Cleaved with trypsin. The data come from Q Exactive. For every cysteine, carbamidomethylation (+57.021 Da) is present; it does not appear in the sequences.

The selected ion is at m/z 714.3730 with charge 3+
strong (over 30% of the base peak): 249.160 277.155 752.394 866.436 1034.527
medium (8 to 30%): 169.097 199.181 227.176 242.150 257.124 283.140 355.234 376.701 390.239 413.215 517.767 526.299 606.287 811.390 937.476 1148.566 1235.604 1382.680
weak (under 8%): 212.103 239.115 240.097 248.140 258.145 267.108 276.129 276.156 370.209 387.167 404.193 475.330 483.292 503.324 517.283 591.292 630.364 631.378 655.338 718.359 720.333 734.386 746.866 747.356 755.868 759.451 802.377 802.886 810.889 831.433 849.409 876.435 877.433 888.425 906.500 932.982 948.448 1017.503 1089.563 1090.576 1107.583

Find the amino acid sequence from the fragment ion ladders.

The precursor sits at m/z 714.3730 with charge 3+, so the neutral mass is 2140.097 Da.

The y series goes from the C-terminus, and its starting value is water plus a proton (19.018):
y2 276.156: +257.138 = a gap, perhaps E + K, or R + T
y3 413.215: +137.059 = H
y4 526.299: +113.084 = L/I
y5 655.338: +129.039 = E
y6 752.394: +97.056 = P
y7 866.436: +114.042 = N
y8 937.476: +71.040 = A
y9 1034.527: +97.051 = P
y10 1148.566: +114.039 = N
y11 1235.604: +87.038 = S
y12 1382.680: +147.076 = F
Delta mass, final y ion to intact peptide (MH+): 758.42 = unidentified residues

b fragments, read from the N-terminus, starting with one proton (1.007):
b2 277.155: +276.148 = a gap, perhaps L/I + Y
b3 390.239: +113.084 = L/I
b4 503.324: +113.085 = L/I
b5 631.378: +128.054 = Q
b7 906.500: +275.122 = a gap, perhaps F + Q, or K + M(+15.99)
b9 1107.583: +201.083 = a gap, perhaps N + S

Given the precursor mass, the b ion at 631.378 and the y ion at 1382.680 break bonds that are 128.05 apart: Q

From these steps alone: <276.148>LLQQFSNPANPELH<257.138>. Any L could be I.

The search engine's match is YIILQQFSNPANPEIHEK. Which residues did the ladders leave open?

Gap 276.148 -> YI (276.147)
Gap 257.138 -> EK (257.138)
Its calculated mass is 2140.095 Da, and the precursor gives 2140.097.

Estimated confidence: 99%
Assignments: int. PA 169.097, int. II-CO 199.181, int. NP 212.103, int. II 227.176, int. HE-CO 239.115, int. LQ 242.150, int. QF-CO 248.140, a2 249.160, int. QQ 257.124, y2-H2O 258.145, int. HE 267.108, int. QF 276.129, y2 276.156, b2 277.155, int. NPA 283.140, int. ILQ 355.234, int. LQQ 370.209, y6^2 376.701, b3 390.239, int. QQF 404.193, y3 413.215, a4 475.330, int. ILQQ 483.292, b4 503.324, int. LQQF 517.283, y9^2 517.767, y4 526.299, int. PEIHE 606.287, b5 631.378, y5 655.338, y6-H2O 734.386, y13-H2O^2 746.866, y13-NH3^2 747.356, y6 752.394, y13^2 755.868, y14-H2O^2 810.889, y14-NH3^2 811.390, y7-NH3 849.409, y7 866.436, y15^2 876.435, b7 906.500, y16^2 932.982, y8 937.476, y9-NH3 1017.503, y9 1034.527, b9-H2O 1089.563, b9-H2O+i 1090.576, b9 1107.583, y10 1148.566, y11 1235.604, y12 1382.680